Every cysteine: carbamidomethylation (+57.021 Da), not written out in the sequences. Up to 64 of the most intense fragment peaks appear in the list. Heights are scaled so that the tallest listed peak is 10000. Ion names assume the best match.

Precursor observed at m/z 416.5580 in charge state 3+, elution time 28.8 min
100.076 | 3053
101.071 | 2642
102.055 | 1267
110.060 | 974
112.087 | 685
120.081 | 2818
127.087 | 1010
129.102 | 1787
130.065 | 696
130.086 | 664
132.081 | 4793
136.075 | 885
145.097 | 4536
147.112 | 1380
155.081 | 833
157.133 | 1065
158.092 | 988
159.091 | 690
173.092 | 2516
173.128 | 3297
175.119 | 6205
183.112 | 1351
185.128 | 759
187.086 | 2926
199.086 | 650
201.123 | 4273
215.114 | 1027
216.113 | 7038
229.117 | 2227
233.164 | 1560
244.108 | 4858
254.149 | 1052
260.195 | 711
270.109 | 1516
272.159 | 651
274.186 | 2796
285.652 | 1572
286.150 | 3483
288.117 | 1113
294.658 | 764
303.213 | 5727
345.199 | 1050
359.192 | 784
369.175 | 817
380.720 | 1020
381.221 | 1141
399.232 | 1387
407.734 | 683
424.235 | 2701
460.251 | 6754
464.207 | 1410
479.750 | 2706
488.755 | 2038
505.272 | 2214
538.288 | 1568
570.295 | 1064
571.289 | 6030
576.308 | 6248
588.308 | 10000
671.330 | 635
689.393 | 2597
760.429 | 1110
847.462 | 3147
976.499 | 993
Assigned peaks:
102.055	immonium E
112.087	immonium R-NH3
145.097	a_2
155.081	b_2-H2O
158.092	y_1-NH3
173.092	b_2
175.119	y_1
254.149	b_3-H2O
270.109	internal ESA-H2O
272.159	b_3
288.117	internal ESA
303.213	y_2
345.199	y_6²⁺
380.720	y_7²⁺
424.235	y_8²⁺
479.750	y_9-H2O²⁺
488.755	y_9²⁺
505.272	y_4
538.288	y_10²⁺
576.308	y_5
689.393	y_6
760.429	y_7
847.462	y_8
976.499	y_9
Likeliest peptide: ATVESAIASDKR (secure)
Formula: C51H90N16O20
Monoisotopic mass: 1246.6517 Da
Explained intensity: 37%
Bonds covered: 9 of 11
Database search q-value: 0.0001
From protein: Peroxidase (AXG93_777s1100, A0A176VQM9)
Species: Marchantia polymorpha
Stretches of unproven order: A1-T2, S9-D10

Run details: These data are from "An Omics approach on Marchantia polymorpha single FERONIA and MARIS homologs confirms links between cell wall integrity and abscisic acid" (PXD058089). In terms of species, the sample is from Marchantia polymorpha. Sample conditions: run type: fraction series; material: thallus with rhizoids; pooled conditions: Tak-1, Tak-2, Mpfer-1, Mpmri-1; extract: strong cation exchange fractionation; fraction: SCX fraction 7. The enzyme used for digestion was trypsin. These are HCD spectra acquired on Q Exactive Plus.